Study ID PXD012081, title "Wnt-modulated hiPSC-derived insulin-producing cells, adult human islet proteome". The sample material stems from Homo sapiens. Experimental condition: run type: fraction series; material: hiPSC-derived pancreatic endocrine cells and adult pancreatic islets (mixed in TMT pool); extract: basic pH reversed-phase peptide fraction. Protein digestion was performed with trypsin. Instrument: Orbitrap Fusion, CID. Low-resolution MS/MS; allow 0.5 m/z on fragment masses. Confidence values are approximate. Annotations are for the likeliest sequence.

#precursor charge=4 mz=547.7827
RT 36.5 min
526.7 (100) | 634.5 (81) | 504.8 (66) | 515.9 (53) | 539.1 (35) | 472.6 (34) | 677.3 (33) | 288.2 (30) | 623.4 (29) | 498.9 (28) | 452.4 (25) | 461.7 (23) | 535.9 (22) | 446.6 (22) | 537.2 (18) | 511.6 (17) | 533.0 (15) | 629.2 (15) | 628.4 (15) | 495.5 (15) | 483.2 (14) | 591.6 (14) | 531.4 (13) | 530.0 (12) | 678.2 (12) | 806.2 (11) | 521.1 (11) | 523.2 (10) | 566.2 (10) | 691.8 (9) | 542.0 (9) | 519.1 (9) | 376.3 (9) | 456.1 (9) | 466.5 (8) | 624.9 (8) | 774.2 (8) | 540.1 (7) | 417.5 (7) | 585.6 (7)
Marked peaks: 288.2 = y2 | 417.5 = y3 | 472.6 = y7^2 or y9^3 | 504.8 = b9^3 | 591.6 = b11^3 | 623.4 = b7^2 | 624.9 = y13^3 | 634.5 = b12^3 | 677.3 = y5 | 678.2 = y5 iso1 | 691.8 = b8^2 | 774.2 = b5 | 806.2 = y6
Peptide matches:
1. (tmt)-SEVNDK(tmt)NHEMEEIR	98%
PTMs: a TMT 6/10/11-plex tag on the N-terminus and a TMT 6/10/11-plex tag on K6
Elemental formula: C85[13C]8H152N24[15N]2O32S
Theoretical neutral mass: 2187.0996 Da
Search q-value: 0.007
Protein: Structural maintenance of chromosomes protein 1A (SMC1A, Q14683)
Position in protein: 882-895
Taxon: Homo sapiens
Measured neutral mass: 2187.102 Da
Order taken from the database: E2-D5, K6-N7, M10-E11, I13-R14